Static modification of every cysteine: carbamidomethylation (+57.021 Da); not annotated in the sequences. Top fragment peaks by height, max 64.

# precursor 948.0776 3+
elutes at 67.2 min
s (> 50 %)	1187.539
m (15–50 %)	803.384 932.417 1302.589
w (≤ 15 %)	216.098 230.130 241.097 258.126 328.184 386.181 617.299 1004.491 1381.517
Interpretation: WAQELSSLDHEEDDPGTEWNEQAR
ID confidence: 90%
Mods: none
Elemental formula: C120H172N34O47
Monoisotopic mass: 2841.2114 Da
Precursor error: -0.2 ppm
Intensity explained: 78%
Bonds covered: 7 of 23
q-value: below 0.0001
Neutral mass: 2841.211 Da
Order taken from the database: W1-A2, E4-D13, P15-T17, N20-R24
Identified fragments:
| m/z | ion |
|---|---|
| 617.299 | y5 |
| 803.384 | y6 |
| 932.417 | y7 |
| 1187.539 | y10 |
| 1302.589 | y11 |
| 258.126 | b2 |
| 386.181 | b3 |
| 230.130 | a2 |

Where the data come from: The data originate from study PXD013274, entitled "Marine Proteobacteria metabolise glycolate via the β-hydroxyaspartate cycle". The sample was sourced from Paracoccus denitrificans PD1222. Experimental condition: strain: PD1222; material: cells; time: mid-exponential phase; extract: SDS lysate, tryptic peptides (SP3). The peptides come from proteins digested with trypsin. Spectra from Q Exactive.